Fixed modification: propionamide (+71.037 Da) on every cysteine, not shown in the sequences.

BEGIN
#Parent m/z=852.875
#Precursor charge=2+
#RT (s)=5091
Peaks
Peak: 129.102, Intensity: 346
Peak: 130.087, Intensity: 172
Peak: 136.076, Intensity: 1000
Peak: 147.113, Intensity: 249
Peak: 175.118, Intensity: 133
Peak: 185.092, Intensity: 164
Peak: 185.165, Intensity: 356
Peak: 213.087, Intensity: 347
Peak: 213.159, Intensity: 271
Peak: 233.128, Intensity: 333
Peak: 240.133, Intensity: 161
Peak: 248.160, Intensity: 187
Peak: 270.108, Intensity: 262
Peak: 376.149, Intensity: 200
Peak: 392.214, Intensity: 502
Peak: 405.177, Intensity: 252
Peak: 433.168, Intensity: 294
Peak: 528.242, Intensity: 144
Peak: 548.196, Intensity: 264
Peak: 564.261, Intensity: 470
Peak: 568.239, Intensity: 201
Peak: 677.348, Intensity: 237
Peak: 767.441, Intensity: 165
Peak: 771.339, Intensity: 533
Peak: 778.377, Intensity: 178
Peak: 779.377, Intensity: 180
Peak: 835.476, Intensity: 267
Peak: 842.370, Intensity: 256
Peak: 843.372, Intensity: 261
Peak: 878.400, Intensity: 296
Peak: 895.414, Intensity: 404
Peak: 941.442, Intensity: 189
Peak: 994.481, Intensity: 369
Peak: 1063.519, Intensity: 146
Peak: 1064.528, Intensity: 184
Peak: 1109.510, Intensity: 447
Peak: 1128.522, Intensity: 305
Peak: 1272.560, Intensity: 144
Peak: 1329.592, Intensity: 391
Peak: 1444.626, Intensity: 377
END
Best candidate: YPDGYDVW[Dioxidation]LGDGSTK
Estimated confidence: very likely, 90%
Chemical formula: C76H105N17O28; Calculated monoisotopic mass: 1703.7315 Da; Intensity explained: 67%; Cleavages seen: 12 of 14; From protein: Uncharacterized protein (PANT1444_LOCUS4317, A0A7S0E5Z5); Location: 213-227
Ions assigned:
129.102 → y1-H2O
130.087 → y1-NH3
136.076 → imm Y
147.113 → y1
185.092 → PD-CO internal
213.087 → PD internal
233.128 → a2
248.160 → y2
270.108 → PDG internal
376.149 → b3
392.214 → y4
405.177 → a4
433.168 → b4
548.196 → PDGYD internal
564.261 → y6
677.348 → y7
771.339 → y14++
895.414 → y8
994.481 → y9
1109.510 → y10
1329.592 → y12
1444.626 → y13

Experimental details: Conditions of this sample: method: Q Exactive HF. The peptides come from proteins digested with trypsin. Fragmentation: HCD.